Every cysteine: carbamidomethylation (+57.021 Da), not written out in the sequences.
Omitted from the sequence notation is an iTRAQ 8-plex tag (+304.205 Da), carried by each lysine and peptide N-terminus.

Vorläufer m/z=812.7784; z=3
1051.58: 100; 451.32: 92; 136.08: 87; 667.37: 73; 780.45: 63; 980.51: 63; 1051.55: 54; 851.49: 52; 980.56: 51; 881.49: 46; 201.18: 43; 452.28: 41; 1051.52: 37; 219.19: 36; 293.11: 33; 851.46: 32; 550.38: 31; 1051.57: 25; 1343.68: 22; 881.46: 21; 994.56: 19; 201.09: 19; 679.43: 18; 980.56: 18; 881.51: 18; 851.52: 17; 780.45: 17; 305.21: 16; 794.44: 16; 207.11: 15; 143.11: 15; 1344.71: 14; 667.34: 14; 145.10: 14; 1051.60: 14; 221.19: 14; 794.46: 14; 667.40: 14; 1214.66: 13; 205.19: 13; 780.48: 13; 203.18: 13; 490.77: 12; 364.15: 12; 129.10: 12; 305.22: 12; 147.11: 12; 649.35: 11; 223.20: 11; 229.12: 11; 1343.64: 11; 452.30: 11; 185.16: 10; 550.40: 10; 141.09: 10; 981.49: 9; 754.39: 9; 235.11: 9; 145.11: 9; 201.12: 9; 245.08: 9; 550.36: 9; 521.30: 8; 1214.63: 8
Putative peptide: FSQLAEAYEVLSDEVK
Certainty: strong
Alternative assignments: -
Modifications: only the fixed ones
Monoisotopic mass: 2435.3045 Da
Mass error: +3.6 ppm
Bonds covered: 13 of 15
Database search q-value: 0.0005
Precursor neutral mass: 2435.313 Da
Order taken from the database: S2-Q3, E6-A7
Assignments: 451.32 y1, 136.08 imm(Y), 667.37 b3, 851.49 b5, 881.49 y5, 452.28 b1, 550.38 y2, 1051.57 b7, 1343.68 b9, 994.56 y6, 679.43 y3, 780.45 b4, 794.46 y4, 364.15 int(EAY), 649.35 b3-H2O, 521.30 b2-H2O, 1214.63 b8

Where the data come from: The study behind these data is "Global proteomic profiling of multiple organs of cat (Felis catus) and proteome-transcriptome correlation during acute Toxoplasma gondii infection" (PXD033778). organism=Felis catus. The sample: time: 7 days post-infection. Digestion enzyme: trypsin. The spectra were recorded on TripleTOF 5600.